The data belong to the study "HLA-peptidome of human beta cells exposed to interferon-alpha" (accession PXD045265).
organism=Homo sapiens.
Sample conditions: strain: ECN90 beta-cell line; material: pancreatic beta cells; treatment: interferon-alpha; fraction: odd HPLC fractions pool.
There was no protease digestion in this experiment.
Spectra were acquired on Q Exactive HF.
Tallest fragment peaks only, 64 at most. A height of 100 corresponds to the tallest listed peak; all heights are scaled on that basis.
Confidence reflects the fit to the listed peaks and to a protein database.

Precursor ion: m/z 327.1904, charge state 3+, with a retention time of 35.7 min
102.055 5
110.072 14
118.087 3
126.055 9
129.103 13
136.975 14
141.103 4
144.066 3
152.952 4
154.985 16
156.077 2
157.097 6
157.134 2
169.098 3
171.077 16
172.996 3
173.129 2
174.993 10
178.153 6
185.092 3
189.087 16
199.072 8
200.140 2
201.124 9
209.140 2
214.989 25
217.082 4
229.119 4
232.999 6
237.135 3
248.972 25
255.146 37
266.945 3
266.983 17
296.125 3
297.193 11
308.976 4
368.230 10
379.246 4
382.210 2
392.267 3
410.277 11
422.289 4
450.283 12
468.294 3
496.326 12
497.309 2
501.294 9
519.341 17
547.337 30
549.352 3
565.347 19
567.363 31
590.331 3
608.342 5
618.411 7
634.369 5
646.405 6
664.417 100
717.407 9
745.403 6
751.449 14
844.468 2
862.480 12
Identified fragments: y1 +V 118.09 | y2 +H 255.15 | y3 +I 368.23 | y4 +K 496.33 | y5 +A 567.36 | y6 +P 664.42 | y7 +S 751.45 | b2 +VE 229.12 | b8 862.48 | y2-H2O 237.14 | b8-H2O 844.47 | a2 201.12 | int(PAK) 297.19 | int(KIH) 379.25 | int(PAKI) 410.28 | int(AKIH) 450.28 | int(PAKIH) 547.34 | E immonium 102.06 | H immonium 110.07
Leading candidate: VESPAKIHV (prob. 99%)
Modified residues: none | Chemical formula: C44H74N12O13 | Mass error: -0.5 ppm | Bonds covered: 7 of 8 | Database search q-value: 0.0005 | From protein: Staphylococcal nuclease domain-containing protein 1 (SND1, Q7KZF4)